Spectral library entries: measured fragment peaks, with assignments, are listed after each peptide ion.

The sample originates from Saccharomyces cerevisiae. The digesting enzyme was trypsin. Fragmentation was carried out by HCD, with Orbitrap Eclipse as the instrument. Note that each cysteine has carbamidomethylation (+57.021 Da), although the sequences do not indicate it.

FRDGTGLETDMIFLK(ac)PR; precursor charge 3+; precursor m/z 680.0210
-----
    m/z:157.134 | rel_int:0.06
    m/z:171.113 | rel_int:0.04 | ann:int. GL
    m/z:175.120 | rel_int:0.15 | ann:y1
    m/z:181.566 | rel_int:0.34
    m/z:183.150 | rel_int:0.08
    m/z:185.165 | rel_int:0.05
    m/z:195.077 | rel_int:0.03
    m/z:211.145 | rel_int:0.06
    m/z:213.088 | rel_int:0.05
    m/z:213.161 | rel_int:0.04
    m/z:215.140 | rel_int:0.04 | ann:int. LE-CO
    m/z:217.083 | rel_int:0.05 | ann:int. TD
    m/z:217.137 | rel_int:0.03
    m/z:233.166 | rel_int:0.07 | ann:int. IF-CO
    m/z:240.136 | rel_int:0.03
    m/z:242.151 | rel_int:0.05
    m/z:243.135 | rel_int:0.04 | ann:int. LE
    m/z:254.151 | rel_int:0.04
    m/z:255.146 | rel_int:0.05 | ann:y2-NH3
    m/z:261.161 | rel_int:0.03 | ann:int. IF
    m/z:268.166 | rel_int:0.06 | ann:int. K(ac)P
    m/z:270.110 | rel_int:0.03
    m/z:272.172 | rel_int:0.25 | ann:y2
    m/z:282.182 | rel_int:0.04
    m/z:284.198 | rel_int:0.05 | ann:int. LK(ac)
    m/z:290.188 | rel_int:0.08
    m/z:294.953 | rel_int:0.04
    m/z:300.156 | rel_int:0.04 | ann:int. GLE
    m/z:318.182 | rel_int:0.03
    m/z:339.204 | rel_int:0.15
    m/z:351.719 | rel_int:0.05 | ann:y5²⁺
    m/z:360.196 | rel_int:0.05
    m/z:381.251 | rel_int:0.03 | ann:int. LK(ac)P
    m/z:383.193 | rel_int:0.10
    m/z:399.225 | rel_int:0.10
    m/z:419.241 | rel_int:0.04
    m/z:428.263 | rel_int:0.06
    m/z:431.267 | rel_int:0.03 | ann:int. FLK(ac)
    m/z:438.714 | rel_int:0.04 | ann:b8²⁺
    m/z:442.279 | rel_int:0.29 | ann:y3
    m/z:452.288 | rel_int:0.21
    m/z:454.231 | rel_int:0.06
    m/z:466.234 | rel_int:0.03
    m/z:468.283 | rel_int:0.05
    m/z:470.260 | rel_int:0.04
    m/z:489.240 | rel_int:0.04 | ann:b9²⁺
    m/z:506.277 | rel_int:0.03
    m/z:537.749 | rel_int:0.08 | ann:b10-H2O²⁺
    m/z:538.953 | rel_int:0.03
    m/z:546.753 | rel_int:0.07 | ann:b10²⁺
    m/z:555.363 | rel_int:0.43 | ann:y4
    m/z:565.372 | rel_int:0.03
    m/z:565.767 | rel_int:0.03
    m/z:567.316 | rel_int:0.34
    m/z:618.326 | rel_int:0.06
    m/z:630.357 | rel_int:0.08
    m/z:634.297 | rel_int:0.09 | ann:b6
    m/z:638.334 | rel_int:0.04
    m/z:662.349 | rel_int:0.03
    m/z:664.354 | rel_int:0.04
    m/z:685.400 | rel_int:0.16 | ann:y5-NH3
    m/z:701.397 | rel_int:0.04
    m/z:702.431 | rel_int:1.00 | ann:y5
    m/z:702.855 | rel_int:0.04
    m/z:715.411 | rel_int:0.03
    m/z:719.387 | rel_int:0.05 | ann:a7
    m/z:729.372 | rel_int:0.03 | ann:b7-H2O
    m/z:747.381 | rel_int:0.22 | ann:b7
    m/z:760.442 | rel_int:0.03
    m/z:784.382 | rel_int:0.06
    m/z:786.397 | rel_int:0.07
    m/z:807.925 | rel_int:0.08
    m/z:815.516 | rel_int:0.31 | ann:y6
    m/z:842.438 | rel_int:0.04
    m/z:842.941 | rel_int:0.06
    m/z:843.445 | rel_int:0.07
    m/z:848.430 | rel_int:0.06 | ann:a8
    m/z:855.511 | rel_int:0.03
    m/z:869.440 | rel_int:0.03
    m/z:876.423 | rel_int:0.17 | ann:b8
    m/z:878.454 | rel_int:0.05
    m/z:889.485 | rel_int:0.07
    m/z:912.527 | rel_int:0.14
    m/z:926.485 | rel_int:0.10
    m/z:926.988 | rel_int:0.31
    m/z:946.556 | rel_int:0.11 | ann:y7
    m/z:978.483 | rel_int:0.03
    m/z:1015.544 | rel_int:0.04
    m/z:1041.526 | rel_int:0.10
    m/z:1052.506 | rel_int:0.03
    m/z:1061.582 | rel_int:0.08 | ann:y8
    m/z:1092.498 | rel_int:0.46 | ann:b10
    m/z:1162.631 | rel_int:0.05 | ann:y9
    m/z:1188.584 | rel_int:0.04
    m/z:1195.552 | rel_int:0.03 | ann:a11
    m/z:1223.541 | rel_int:0.31 | ann:b11
    m/z:1308.634 | rel_int:0.06 | ann:a12
    m/z:1336.628 | rel_int:0.06 | ann:b12
    m/z:1613.802 | rel_int:0.04
    m/z:1614.806 | rel_int:0.05
-----
Confidence in the match: 99%

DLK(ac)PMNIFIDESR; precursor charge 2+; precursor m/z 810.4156
-----
    m/z:135.733 | rel_int:0.02
    m/z:135.844 | rel_int:0.02
    m/z:136.076 | rel_int:0.05
    m/z:143.118 | rel_int:0.03 | ann:Imm-K(ac)
    m/z:166.087 | rel_int:0.03
    m/z:171.113 | rel_int:0.02
    m/z:175.120 | rel_int:0.07 | ann:y1
    m/z:181.563 | rel_int:0.34
    m/z:181.573 | rel_int:0.07
    m/z:185.129 | rel_int:0.02
    m/z:185.166 | rel_int:0.02
    m/z:187.108 | rel_int:0.04
    m/z:199.108 | rel_int:0.02
    m/z:199.181 | rel_int:0.07
    m/z:201.106 | rel_int:0.02
    m/z:201.124 | rel_int:0.11 | ann:a2
    m/z:215.103 | rel_int:0.03
    m/z:215.140 | rel_int:0.04
    m/z:217.083 | rel_int:0.02 | ann:int. ES
    m/z:227.177 | rel_int:0.04
    m/z:228.136 | rel_int:0.04 | ann:int. NI
    m/z:229.119 | rel_int:0.07 | ann:b2
    m/z:237.124 | rel_int:0.03
    m/z:242.151 | rel_int:0.03
    m/z:246.145 | rel_int:0.03
    m/z:254.149 | rel_int:0.03
    m/z:256.203 | rel_int:0.03 | ann:int. LK(ac)-CO
    m/z:262.151 | rel_int:0.03 | ann:y2
    m/z:268.165 | rel_int:0.03 | ann:int. K(ac)P
    m/z:270.110 | rel_int:0.02
    m/z:272.161 | rel_int:0.03
    m/z:272.176 | rel_int:0.02
    m/z:279.135 | rel_int:0.12
    m/z:282.146 | rel_int:0.04
    m/z:284.198 | rel_int:0.03 | ann:int. LK(ac)
    m/z:285.157 | rel_int:0.02
    m/z:294.953 | rel_int:0.10
    m/z:300.156 | rel_int:0.06
    m/z:314.134 | rel_int:0.02
    m/z:321.683 | rel_int:0.02
    m/z:339.167 | rel_int:0.03
    m/z:341.219 | rel_int:0.02
    m/z:343.144 | rel_int:0.06 | ann:int. PMN
    m/z:353.183 | rel_int:0.02
    m/z:357.177 | rel_int:0.02
    m/z:361.184 | rel_int:0.02
    m/z:375.200 | rel_int:0.03
    m/z:381.214 | rel_int:0.03 | ann:b3-H2O
    m/z:385.209 | rel_int:0.02
    m/z:391.195 | rel_int:0.10 | ann:y3
    m/z:399.225 | rel_int:0.30 | ann:b3
    m/z:409.243 | rel_int:0.03
    m/z:413.240 | rel_int:0.05
    m/z:455.228 | rel_int:0.03
    m/z:455.263 | rel_int:0.02
    m/z:456.229 | rel_int:0.04 | ann:int. PMNI
    m/z:484.241 | rel_int:0.06
    m/z:506.222 | rel_int:0.04 | ann:y4
    m/z:509.994 | rel_int:0.03
    m/z:527.281 | rel_int:0.03
    m/z:542.258 | rel_int:0.02
    m/z:545.307 | rel_int:0.03
    m/z:603.294 | rel_int:0.02 | ann:int. PMNIF
    m/z:611.301 | rel_int:0.05 | ann:y10²⁺
    m/z:619.308 | rel_int:0.04 | ann:y5
    m/z:625.335 | rel_int:0.02
    m/z:642.359 | rel_int:0.17
    m/z:695.354 | rel_int:0.02
    m/z:696.351 | rel_int:0.04 | ann:y11²⁺
    m/z:747.368 | rel_int:0.05
    m/z:766.374 | rel_int:0.14 | ann:y6
    m/z:777.380 | rel_int:0.02
    m/z:789.424 | rel_int:0.05
    m/z:817.471 | rel_int:0.04
    m/z:843.429 | rel_int:0.03
    m/z:860.453 | rel_int:0.07
    m/z:879.460 | rel_int:0.06 | ann:y7
    m/z:894.543 | rel_int:0.05
    m/z:906.503 | rel_int:0.03
    m/z:920.469 | rel_int:0.03
    m/z:958.537 | rel_int:0.04
    m/z:959.524 | rel_int:0.03
    m/z:993.503 | rel_int:0.10 | ann:y8
    m/z:1035.543 | rel_int:0.03
    m/z:1038.521 | rel_int:0.02
    m/z:1124.545 | rel_int:0.05 | ann:y9
    m/z:1150.583 | rel_int:0.02
    m/z:1175.557 | rel_int:0.02
    m/z:1179.589 | rel_int:0.03
    m/z:1204.579 | rel_int:0.04 | ann:y10-NH3
    m/z:1221.437 | rel_int:0.04
    m/z:1221.595 | rel_int:1.00 | ann:y10
    m/z:1253.616 | rel_int:0.02
    m/z:1261.696 | rel_int:0.02
    m/z:1265.605 | rel_int:0.05
    m/z:1322.675 | rel_int:0.02
    m/z:1323.639 | rel_int:0.02
    m/z:1376.631 | rel_int:0.02
    m/z:1392.704 | rel_int:0.03
    m/z:1394.646 | rel_int:0.05
-----
Confidence in the match: 99%

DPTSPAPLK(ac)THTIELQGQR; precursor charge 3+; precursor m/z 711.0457
-----
    m/z:169.098 | rel_int:0.05 | ann:int. PA
    m/z:171.077 | rel_int:0.02
    m/z:174.161 | rel_int:0.02
    m/z:175.119 | rel_int:0.07 | ann:y1
    m/z:181.098 | rel_int:0.02 | ann:int. PT-H2O
    m/z:181.566 | rel_int:0.09
    m/z:185.092 | rel_int:0.15 | ann:a2
    m/z:195.077 | rel_int:0.03 | ann:b2-H2O
    m/z:199.108 | rel_int:0.02 | ann:int. PT
    m/z:213.088 | rel_int:0.12 | ann:b2
    m/z:240.171 | rel_int:0.06
    m/z:252.098 | rel_int:0.02
    m/z:266.150 | rel_int:0.02 | ann:int. PAP
    m/z:268.130 | rel_int:0.07
    m/z:268.166 | rel_int:0.12
    m/z:272.173 | rel_int:0.02
    m/z:278.115 | rel_int:0.07
    m/z:282.146 | rel_int:0.02
    m/z:296.125 | rel_int:0.22 | ann:b3-H2O
    m/z:314.136 | rel_int:0.16 | ann:b3
    m/z:338.136 | rel_int:0.02
    m/z:355.162 | rel_int:0.03
    m/z:357.142 | rel_int:0.02
    m/z:360.200 | rel_int:0.04 | ann:y3
    m/z:365.147 | rel_int:0.21
    m/z:373.173 | rel_int:0.03 | ann:a4
    m/z:379.235 | rel_int:0.02 | ann:int. PAPL
    m/z:381.251 | rel_int:0.09 | ann:int. PLK(ac)
    m/z:383.157 | rel_int:0.22 | ann:b4-H2O
    m/z:401.168 | rel_int:0.09 | ann:b4
    m/z:428.198 | rel_int:0.02
    m/z:482.300 | rel_int:0.03 | ann:int. PLK(ac)T
    m/z:488.259 | rel_int:0.04 | ann:y4
    m/z:521.628 | rel_int:0.04
    m/z:521.963 | rel_int:0.05
    m/z:549.341 | rel_int:0.04 | ann:int. PAPLK(ac)
    m/z:577.659 | rel_int:0.05
    m/z:577.993 | rel_int:0.06
    m/z:600.246 | rel_int:0.02
    m/z:601.343 | rel_int:0.08 | ann:y5
    m/z:634.349 | rel_int:0.02
    m/z:650.390 | rel_int:0.02 | ann:int. PAPLK(ac)T
    m/z:672.700 | rel_int:0.02 | ann:y18³⁺
    m/z:675.352 | rel_int:0.14
    m/z:676.869 | rel_int:0.07 | ann:y11²⁺
    m/z:678.391 | rel_int:0.02
    m/z:678.670 | rel_int:0.02
    m/z:683.367 | rel_int:0.02
    m/z:692.411 | rel_int:0.03
    m/z:693.034 | rel_int:0.05
    m/z:705.018 | rel_int:0.04
    m/z:712.906 | rel_int:0.04
    m/z:730.387 | rel_int:0.08 | ann:y6
    m/z:733.411 | rel_int:0.05 | ann:y12²⁺
    m/z:758.407 | rel_int:0.06
    m/z:765.401 | rel_int:0.04
    m/z:766.404 | rel_int:0.04
    m/z:772.933 | rel_int:0.10 | ann:y13-H2O²⁺
    m/z:773.434 | rel_int:0.10 | ann:y13-H2O²⁺+i
    m/z:781.938 | rel_int:1.00 | ann:y13²⁺
    m/z:787.446 | rel_int:0.02
    m/z:808.450 | rel_int:0.03 | ann:y14-H2O²⁺
    m/z:817.458 | rel_int:0.20 | ann:y14²⁺
    m/z:843.471 | rel_int:0.10 | ann:y7
    m/z:844.438 | rel_int:0.08
    m/z:845.948 | rel_int:0.10
    m/z:851.423 | rel_int:0.04
    m/z:852.430 | rel_int:0.05
    m/z:856.978 | rel_int:0.09 | ann:y15-H2O²⁺
    m/z:859.464 | rel_int:0.02
    m/z:865.984 | rel_int:0.96 | ann:y15²⁺
    m/z:878.427 | rel_int:0.02
    m/z:878.943 | rel_int:0.13
    m/z:881.468 | rel_int:0.03
    m/z:900.494 | rel_int:0.03 | ann:y16-H2O²⁺
    m/z:900.995 | rel_int:0.05 | ann:y16-NH3²⁺
    m/z:909.500 | rel_int:0.27 | ann:y16²⁺
    m/z:923.438 | rel_int:0.05
    m/z:924.947 | rel_int:0.05
    m/z:931.438 | rel_int:0.10
    m/z:932.444 | rel_int:0.18
    m/z:944.519 | rel_int:0.15 | ann:y8
    m/z:946.510 | rel_int:0.02
    m/z:951.518 | rel_int:0.03 | ann:y17-NH3²⁺
    m/z:960.023 | rel_int:0.11 | ann:y17²⁺
    m/z:963.996 | rel_int:0.03
    m/z:982.025 | rel_int:0.03
    m/z:1008.495 | rel_int:0.02
    m/z:1008.979 | rel_int:0.02
    m/z:1016.497 | rel_int:0.04
    m/z:1017.498 | rel_int:0.07
    m/z:1081.579 | rel_int:0.18 | ann:y9
    m/z:1105.579 | rel_int:0.04
    m/z:1169.575 | rel_int:0.03
    m/z:1182.627 | rel_int:0.22 | ann:y10
    m/z:1228.671 | rel_int:0.02
    m/z:1352.733 | rel_int:0.07 | ann:y11
    m/z:1465.827 | rel_int:0.03 | ann:y12
    m/z:1562.873 | rel_int:0.06 | ann:y13
    m/z:1633.907 | rel_int:0.02 | ann:y14
-----
Confidence in the match: 99%

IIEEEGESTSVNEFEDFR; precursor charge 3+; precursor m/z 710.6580
-----
    m/z:173.129 | rel_int:0.15
    m/z:174.161 | rel_int:0.06
    m/z:175.120 | rel_int:0.33 | ann:y1
    m/z:181.562 | rel_int:0.68
    m/z:181.572 | rel_int:0.25
    m/z:185.166 | rel_int:0.14
    m/z:187.072 | rel_int:0.12 | ann:int. EG
    m/z:199.072 | rel_int:0.06
    m/z:199.181 | rel_int:0.51 | ann:a2
    m/z:201.124 | rel_int:0.13
    m/z:213.160 | rel_int:0.10
    m/z:215.140 | rel_int:0.07 | ann:int. IE-CO
    m/z:216.099 | rel_int:0.09 | ann:int. NE-CO
    m/z:226.082 | rel_int:0.06 | ann:int. NE-H2O
    m/z:227.176 | rel_int:0.28 | ann:b2
    m/z:228.135 | rel_int:0.09
    m/z:240.099 | rel_int:0.08
    m/z:240.135 | rel_int:0.06
    m/z:241.082 | rel_int:0.12 | ann:int. EE-H2O
    m/z:242.151 | rel_int:0.10
    m/z:242.187 | rel_int:0.09
    m/z:243.135 | rel_int:0.12 | ann:int. IE
    m/z:244.093 | rel_int:0.12 | ann:int. NE
    m/z:259.094 | rel_int:0.12 | ann:int. EE
    m/z:270.182 | rel_int:0.10
    m/z:276.136 | rel_int:0.14
    m/z:284.199 | rel_int:0.07
    m/z:286.141 | rel_int:0.08
    m/z:288.204 | rel_int:0.10
    m/z:298.105 | rel_int:0.07
    m/z:299.172 | rel_int:0.06
    m/z:300.156 | rel_int:0.07
    m/z:322.188 | rel_int:0.76 | ann:y2
    m/z:327.203 | rel_int:0.06
    m/z:328.188 | rel_int:0.08
    m/z:334.177 | rel_int:0.07
    m/z:341.147 | rel_int:0.08
    m/z:348.194 | rel_int:0.15
    m/z:355.235 | rel_int:0.10
    m/z:356.219 | rel_int:0.06 | ann:b3
    m/z:357.178 | rel_int:0.06
    m/z:363.168 | rel_int:0.11
    m/z:365.219 | rel_int:0.07
    m/z:388.136 | rel_int:0.07 | ann:int. EEE
    m/z:393.156 | rel_int:0.25
    m/z:397.173 | rel_int:0.07
    m/z:411.226 | rel_int:0.06
    m/z:427.146 | rel_int:0.09
    m/z:437.215 | rel_int:0.27 | ann:y3
    m/z:445.159 | rel_int:0.06 | ann:int. EEEG
    m/z:476.251 | rel_int:0.18
    m/z:548.246 | rel_int:0.07 | ann:y4-H2O
    m/z:556.189 | rel_int:0.07
    m/z:566.258 | rel_int:0.30 | ann:y4
    m/z:574.199 | rel_int:0.09
    m/z:614.306 | rel_int:0.09 | ann:b5
    m/z:646.328 | rel_int:0.08
    m/z:647.321 | rel_int:0.07
    m/z:657.815 | rel_int:0.07
    m/z:661.237 | rel_int:0.06
    m/z:671.329 | rel_int:0.09 | ann:b6
    m/z:687.284 | rel_int:0.10
    m/z:692.398 | rel_int:0.41
    m/z:692.862 | rel_int:0.06
    m/z:693.285 | rel_int:0.06
    m/z:713.326 | rel_int:0.59 | ann:y5
    m/z:726.386 | rel_int:0.10
    m/z:779.419 | rel_int:0.07
    m/z:793.369 | rel_int:0.07
    m/z:793.875 | rel_int:0.10
    m/z:800.370 | rel_int:0.14 | ann:b7
    m/z:812.864 | rel_int:0.06
    m/z:813.289 | rel_int:0.06
    m/z:842.370 | rel_int:0.35 | ann:y6
    m/z:842.908 | rel_int:0.15
    m/z:879.984 | rel_int:0.18
    m/z:939.387 | rel_int:0.15 | ann:y7-NH3
    m/z:952.428 | rel_int:0.08
    m/z:956.411 | rel_int:1.00 | ann:y7
    m/z:967.377 | rel_int:0.11
    m/z:975.494 | rel_int:0.08
    m/z:994.640 | rel_int:0.09
    m/z:1009.957 | rel_int:0.06
    m/z:1015.482 | rel_int:0.06
    m/z:1037.556 | rel_int:0.08
    m/z:1039.458 | rel_int:0.09
    m/z:1055.486 | rel_int:0.12 | ann:y8
    m/z:1057.483 | rel_int:0.14
    m/z:1058.472 | rel_int:0.07
    m/z:1066.448 | rel_int:0.06
    m/z:1072.510 | rel_int:0.06
    m/z:1101.514 | rel_int:0.27
    m/z:1125.491 | rel_int:0.07 | ann:y9-NH3
    m/z:1142.516 | rel_int:0.17 | ann:y9
    m/z:1185.586 | rel_int:0.06
    m/z:1195.586 | rel_int:0.06
    m/z:1243.565 | rel_int:0.06 | ann:y10
    m/z:1277.963 | rel_int:0.07
    m/z:1313.559 | rel_int:0.06 | ann:y11-NH3
    m/z:1699.902 | rel_int:0.06
-----
Confidence in the match: 99%

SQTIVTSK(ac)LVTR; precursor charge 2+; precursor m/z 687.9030
-----
    m/z:120.081 | rel_int:0.02
    m/z:126.091 | rel_int:0.14 | ann:Imm-K(ac)-NH3
    m/z:129.102 | rel_int:0.16
    m/z:136.076 | rel_int:0.05
    m/z:143.118 | rel_int:0.02 | ann:Imm-K(ac)
    m/z:171.113 | rel_int:0.04
    m/z:173.129 | rel_int:0.02 | ann:int. VT-CO
    m/z:174.160 | rel_int:0.41
    m/z:175.119 | rel_int:0.15 | ann:y1
    m/z:178.062 | rel_int:0.02
    m/z:181.061 | rel_int:0.08
    m/z:181.562 | rel_int:0.09
    m/z:181.573 | rel_int:0.03
    m/z:187.144 | rel_int:0.08 | ann:int. TI-CO
    m/z:195.088 | rel_int:0.05
    m/z:197.129 | rel_int:0.03 | ann:int. TI-H2O
    m/z:199.072 | rel_int:0.04 | ann:b2-NH3
    m/z:201.124 | rel_int:0.03 | ann:int. VT
    m/z:215.140 | rel_int:0.06 | ann:int. TI
    m/z:216.099 | rel_int:0.39 | ann:b2
    m/z:228.135 | rel_int:0.02
    m/z:242.151 | rel_int:0.03
    m/z:248.071 | rel_int:0.02
    m/z:259.075 | rel_int:0.02
    m/z:270.182 | rel_int:0.03
    m/z:273.120 | rel_int:0.03
    m/z:276.168 | rel_int:0.10 | ann:y2
    m/z:282.109 | rel_int:0.03
    m/z:288.204 | rel_int:0.02
    m/z:299.136 | rel_int:0.34 | ann:b3-H2O
    m/z:300.120 | rel_int:0.04 | ann:b3-NH3
    m/z:304.163 | rel_int:0.03
    m/z:314.208 | rel_int:0.02 | ann:int. TIV
    m/z:315.134 | rel_int:0.03
    m/z:317.146 | rel_int:0.25 | ann:b3
    m/z:323.147 | rel_int:0.02
    m/z:329.198 | rel_int:0.02
    m/z:367.198 | rel_int:0.04
    m/z:375.236 | rel_int:0.06 | ann:y3
    m/z:384.225 | rel_int:0.08
    m/z:391.129 | rel_int:0.05
    m/z:395.193 | rel_int:0.02
    m/z:402.235 | rel_int:0.03 | ann:a4
    m/z:412.220 | rel_int:0.16 | ann:b4-H2O
    m/z:430.231 | rel_int:0.06 | ann:b4
    m/z:433.204 | rel_int:0.02
    m/z:479.193 | rel_int:0.03
    m/z:488.320 | rel_int:0.08 | ann:y4
    m/z:511.289 | rel_int:0.03 | ann:b5-H2O
    m/z:513.250 | rel_int:0.04
    m/z:523.233 | rel_int:0.03
    m/z:529.300 | rel_int:0.03 | ann:b5
    m/z:531.260 | rel_int:0.06
    m/z:534.310 | rel_int:0.03
    m/z:536.316 | rel_int:0.02
    m/z:541.244 | rel_int:0.06
    m/z:544.208 | rel_int:0.04
    m/z:546.301 | rel_int:0.02
    m/z:559.254 | rel_int:0.10
    m/z:569.239 | rel_int:0.03
    m/z:571.349 | rel_int:0.03 | ann:y10-H2O²⁺
    m/z:577.265 | rel_int:0.10
    m/z:587.250 | rel_int:0.08
    m/z:599.319 | rel_int:0.04
    m/z:603.310 | rel_int:0.05
    m/z:605.260 | rel_int:0.08
    m/z:605.349 | rel_int:0.07
    m/z:607.353 | rel_int:0.05
    m/z:617.329 | rel_int:0.30
    m/z:623.271 | rel_int:0.03
    m/z:633.256 | rel_int:0.03
    m/z:635.380 | rel_int:0.02 | ann:y11-H2O²⁺
    m/z:651.265 | rel_int:0.02
    m/z:658.426 | rel_int:0.08 | ann:y5
    m/z:716.395 | rel_int:0.10
    m/z:745.458 | rel_int:0.24 | ann:y6
    m/z:786.341 | rel_int:0.03
    m/z:799.443 | rel_int:0.02
    m/z:802.479 | rel_int:0.02
    m/z:829.481 | rel_int:0.05 | ann:y7-NH3
    m/z:846.433 | rel_int:0.02
    m/z:846.505 | rel_int:0.81 | ann:y7
    m/z:863.435 | rel_int:0.02
    m/z:927.564 | rel_int:0.02 | ann:y8-H2O
    m/z:930.484 | rel_int:0.02
    m/z:933.479 | rel_int:0.06
    m/z:945.574 | rel_int:1.00 | ann:y8
    m/z:949.471 | rel_int:0.02
    m/z:950.444 | rel_int:0.02
    m/z:994.482 | rel_int:0.03
    m/z:1006.427 | rel_int:0.05
    m/z:1017.551 | rel_int:0.02
    m/z:1043.566 | rel_int:0.02
    m/z:1051.479 | rel_int:0.03
    m/z:1058.657 | rel_int:0.33 | ann:y9
    m/z:1107.566 | rel_int:0.02
    m/z:1135.470 | rel_int:0.08
    m/z:1142.693 | rel_int:0.02
    m/z:1159.705 | rel_int:0.49 | ann:y10
    m/z:1179.540 | rel_int:0.03
-----
Confidence in the match: 99%